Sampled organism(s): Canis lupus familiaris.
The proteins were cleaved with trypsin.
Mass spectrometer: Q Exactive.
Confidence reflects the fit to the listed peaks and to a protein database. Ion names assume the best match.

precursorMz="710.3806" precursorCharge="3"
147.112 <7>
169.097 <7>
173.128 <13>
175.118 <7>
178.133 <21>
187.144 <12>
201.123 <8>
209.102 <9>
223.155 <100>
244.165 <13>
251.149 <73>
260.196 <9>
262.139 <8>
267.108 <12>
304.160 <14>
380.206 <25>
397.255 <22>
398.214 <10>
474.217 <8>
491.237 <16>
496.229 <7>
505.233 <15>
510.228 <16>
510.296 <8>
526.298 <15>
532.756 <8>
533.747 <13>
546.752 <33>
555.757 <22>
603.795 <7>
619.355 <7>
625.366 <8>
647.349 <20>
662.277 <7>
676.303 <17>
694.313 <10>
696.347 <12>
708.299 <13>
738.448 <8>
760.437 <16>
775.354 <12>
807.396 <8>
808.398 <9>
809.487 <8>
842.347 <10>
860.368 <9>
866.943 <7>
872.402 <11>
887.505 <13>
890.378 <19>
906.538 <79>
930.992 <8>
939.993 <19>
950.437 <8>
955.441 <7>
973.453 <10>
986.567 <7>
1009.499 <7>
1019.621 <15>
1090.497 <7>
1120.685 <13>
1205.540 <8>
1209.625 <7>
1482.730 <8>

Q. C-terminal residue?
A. That is lysine (K).

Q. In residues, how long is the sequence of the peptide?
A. Its length is 19 residues.

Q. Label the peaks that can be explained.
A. 147.112 [y1 +K] | 260.196 [y2 +L] | 397.255 [y3 +H] | 526.298 [y4 +E] | 625.366 [y5 +V] | 738.448 [y6 +L] | 809.487 [y7 +A] | 906.538 [y8 +P] | 1019.621 [y9 +L] | 939.993 [y17^2] | 251.149 [b2 +HI] | 398.214 [b3 +F] | 872.402 [b8] | 505.233 [b9^2 +H] | 555.757 [b10^2 +T] | 696.347 [b13^2 +LPA] | 866.943 [b16^2 +LVE] | 930.992 [y17-18^2] | 380.206 [b3-18] | 496.229 [b9-18^2] | 546.752 [b10-18^2] | 223.155 [a2] | 169.097 [internal-PA] | 267.108 [internal-EH] | 647.349 [internal-PALVEH]

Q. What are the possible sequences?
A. HIFWGSGSHTLPALVEHLK (0.99)

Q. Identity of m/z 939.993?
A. At m/z 939.993: y17^2, corresponding to the last 17 residues (FWGSGSHTLPALVEHLK), charge 2+.

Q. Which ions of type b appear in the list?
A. b2, b3, b8, b9, b10, b13 and b16.